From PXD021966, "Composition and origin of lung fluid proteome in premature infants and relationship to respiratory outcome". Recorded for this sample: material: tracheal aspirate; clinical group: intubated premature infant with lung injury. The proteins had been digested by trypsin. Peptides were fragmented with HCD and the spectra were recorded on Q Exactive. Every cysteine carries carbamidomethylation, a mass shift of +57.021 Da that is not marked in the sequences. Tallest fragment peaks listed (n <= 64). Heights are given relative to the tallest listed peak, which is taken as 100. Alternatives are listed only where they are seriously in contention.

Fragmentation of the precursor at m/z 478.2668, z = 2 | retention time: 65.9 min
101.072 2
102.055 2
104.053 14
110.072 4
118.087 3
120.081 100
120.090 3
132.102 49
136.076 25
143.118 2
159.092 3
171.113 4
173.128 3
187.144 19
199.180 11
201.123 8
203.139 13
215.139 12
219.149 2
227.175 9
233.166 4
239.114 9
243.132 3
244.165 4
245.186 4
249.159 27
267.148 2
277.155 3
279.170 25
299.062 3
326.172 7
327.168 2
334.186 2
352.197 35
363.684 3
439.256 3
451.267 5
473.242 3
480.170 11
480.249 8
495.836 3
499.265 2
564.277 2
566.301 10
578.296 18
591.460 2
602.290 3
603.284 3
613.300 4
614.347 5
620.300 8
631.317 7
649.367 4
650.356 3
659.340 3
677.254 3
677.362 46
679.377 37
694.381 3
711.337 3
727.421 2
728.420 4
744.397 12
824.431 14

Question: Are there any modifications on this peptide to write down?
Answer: None.

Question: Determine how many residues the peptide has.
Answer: 8 residues long.

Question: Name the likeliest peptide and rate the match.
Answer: {"THLPEVFL": "highly likely, 95%"}

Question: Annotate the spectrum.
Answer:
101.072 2 n/a
102.055 2 E immonium
104.053 14 n/a
110.072 4 H immonium
118.087 3 n/a
120.081 100 F immonium
120.090 3 n/a
132.102 49 y1+
136.076 25 n/a
143.118 2 n/a
159.092 3 n/a
171.113 4 n/a
173.128 3 n/a
187.144 19 n/a
199.180 11 n/a
201.123 8 n/a
203.139 13 n/a
215.139 12 n/a
219.149 2 n/a
227.175 9 n/a
233.166 4 n/a
239.114 9 b2+
243.132 3 n/a
244.165 4 n/a
245.186 4 n/a
249.159 27 n/a
267.148 2 n/a
277.155 3 n/a
279.170 25 y2+
299.062 3 n/a
326.172 7 internal PEV
327.168 2 n/a
334.186 2 b3-H2O+
352.197 35 b3+
363.684 3 n/a
439.256 3 internal LPEV
451.267 5 n/a
473.242 3 internal PEVF
480.170 11 n/a
480.249 8 n/a
495.836 3 n/a
499.265 2 n/a
564.277 2 n/a
566.301 10 n/a
578.296 18 b5+
591.460 2 n/a
602.290 3 n/a
603.284 3 n/a
613.300 4 n/a
614.347 5 n/a
620.300 8 n/a
631.317 7 n/a
649.367 4 a6+
650.356 3 n/a
659.340 3 n/a
677.254 3 n/a
677.362 46 b6+
679.377 37 n/a
694.381 3 n/a
711.337 3 n/a
727.421 2 n/a
728.420 4 n/a
744.397 12 n/a
824.431 14 b7+

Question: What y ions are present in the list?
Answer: y1 and y2.

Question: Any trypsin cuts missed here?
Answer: There are none.

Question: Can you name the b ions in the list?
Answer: b2, b3, b5, b6 and b7.

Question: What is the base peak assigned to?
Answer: Peak at m/z 120.081, assigned F immonium: the immonium ion of phenylalanine.